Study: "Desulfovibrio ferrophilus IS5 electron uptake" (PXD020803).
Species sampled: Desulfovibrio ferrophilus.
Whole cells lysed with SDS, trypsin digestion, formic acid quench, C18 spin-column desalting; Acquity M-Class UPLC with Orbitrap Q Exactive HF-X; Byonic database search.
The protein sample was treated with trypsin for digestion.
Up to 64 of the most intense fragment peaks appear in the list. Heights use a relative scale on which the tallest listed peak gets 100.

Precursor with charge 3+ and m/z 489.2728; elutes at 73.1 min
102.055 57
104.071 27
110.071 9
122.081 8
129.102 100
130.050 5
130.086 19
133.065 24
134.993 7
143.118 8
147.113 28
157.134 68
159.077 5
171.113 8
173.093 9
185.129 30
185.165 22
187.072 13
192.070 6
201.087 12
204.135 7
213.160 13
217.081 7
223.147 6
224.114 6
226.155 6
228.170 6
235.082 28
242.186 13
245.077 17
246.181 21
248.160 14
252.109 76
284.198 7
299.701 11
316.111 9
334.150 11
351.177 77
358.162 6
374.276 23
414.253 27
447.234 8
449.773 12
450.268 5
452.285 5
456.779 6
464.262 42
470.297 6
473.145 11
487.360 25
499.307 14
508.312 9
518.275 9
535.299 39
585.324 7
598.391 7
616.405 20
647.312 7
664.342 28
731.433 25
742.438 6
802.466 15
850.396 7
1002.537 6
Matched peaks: 129.102 (y1-18), 351.177 (b3), 252.109 (b2), 157.134 (int IA-28), 102.055 (immonium E), 464.262 (b4), 535.299 (b5), 185.129 (int IA), 664.342 (b6), 235.082 (b2-17), 147.113 (y1), 731.433 (y6), 487.360 (y4), 374.276 (y3), 185.165 (int VI-28), 246.181 (y2), 616.405 (y5), 130.086 (y1-17), 245.077 (int DE), 802.466 (y7), 213.160 (int VI), 187.072 (int AD), 242.186 (int IK), 201.087 (int AE), 334.150 (b3-17), 299.701 (y5-18^2), 110.071 (immonium H), 316.111 (int EAD), 173.093 (int AE-28), 518.275 (b5-17), 447.234 (b4-17), 217.081 (int DE-28), 647.312 (b6-17), 284.198 (int VIA), 598.391 (y5-18), 358.162 (int DEI), 228.170 (y2-18), 470.297 (int EIKV), 224.114 (a2), 159.077 (int AD-28)
Possible peptides:
1. NHVIAEADEIKVK (prob. 0.99)
Modified residues: none; Elemental formula: C64H108N18O21; Monoisotopic mass: 1464.7936 Da; Matched intensity: 79%; Cleavages seen: 11 of 12; Measured neutral mass: 1464.797 Da; Peptide ends: one end was not made by the enzyme